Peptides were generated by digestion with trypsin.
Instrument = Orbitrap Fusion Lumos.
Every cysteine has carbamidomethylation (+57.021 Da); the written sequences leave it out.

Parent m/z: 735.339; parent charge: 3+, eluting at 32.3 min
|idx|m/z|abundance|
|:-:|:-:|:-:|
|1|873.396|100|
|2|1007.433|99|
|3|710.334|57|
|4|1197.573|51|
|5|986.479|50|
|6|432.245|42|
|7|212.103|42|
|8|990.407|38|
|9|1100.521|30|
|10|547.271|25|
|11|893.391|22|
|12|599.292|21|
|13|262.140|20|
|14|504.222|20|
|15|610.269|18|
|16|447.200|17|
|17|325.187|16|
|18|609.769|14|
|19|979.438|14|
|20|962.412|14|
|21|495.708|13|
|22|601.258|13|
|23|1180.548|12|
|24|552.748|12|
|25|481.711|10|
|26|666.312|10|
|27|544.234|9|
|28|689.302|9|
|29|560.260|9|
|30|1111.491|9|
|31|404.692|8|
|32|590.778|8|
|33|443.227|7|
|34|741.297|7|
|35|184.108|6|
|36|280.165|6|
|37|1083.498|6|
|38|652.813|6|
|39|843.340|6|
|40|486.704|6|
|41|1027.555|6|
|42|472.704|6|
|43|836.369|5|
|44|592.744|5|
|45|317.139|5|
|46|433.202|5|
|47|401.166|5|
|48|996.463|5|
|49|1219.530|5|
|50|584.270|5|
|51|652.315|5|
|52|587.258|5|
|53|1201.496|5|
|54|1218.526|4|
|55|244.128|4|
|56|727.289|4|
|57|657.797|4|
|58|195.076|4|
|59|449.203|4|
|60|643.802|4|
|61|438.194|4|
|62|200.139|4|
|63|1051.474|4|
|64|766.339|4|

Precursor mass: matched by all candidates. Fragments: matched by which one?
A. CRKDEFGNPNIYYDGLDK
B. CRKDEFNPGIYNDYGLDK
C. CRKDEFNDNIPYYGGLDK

Which one? A, CRKDEFGNPNIYYDGLDK. Compare the matched b and y ions: 21 for A, 9 for B and 6 for C.

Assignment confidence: 0.99
Annotation: [(184.108, "int NP-CO"), (212.103, "int NP"), (244.128, "y2-H2O"), (262.140, "y2"), (317.139, "b2"), (325.187, "int PNI"), (401.166, "int DGLD"), (432.245, "y4"), (438.194, "b7-H2O++"), (447.200, "b7++"), (449.203, "int YDGL"), (495.708, "b8-NH3++"), (504.222, "b8++"), (544.234, "b9-NH3++"), (547.271, "y5"), (552.748, "b9++"), (560.260, "b4"), (590.778, "y10-NH3++"), (599.292, "y10++"), (601.258, "b10-NH3++"), (609.769, "b10++"), (610.269, "b10++ 13C"), (657.797, "b11-NH3++"), (666.312, "b11++"), (689.302, "b5"), (710.334, "y6"), (766.339, "int PNIYYD"), (836.369, "b6"), (873.396, "y7"), (893.391, "b7"), (979.438, "a8"), (986.479, "y8"), (990.407, "b8-NH3"), (1007.433, "b8"), (1083.498, "y9-NH3"), (1100.521, "y9"), (1180.548, "y10-NH3"), (1197.573, "y10"), (1201.496, "b10-NH3"), (1218.526, "b10"), (1219.530, "b10 13C")]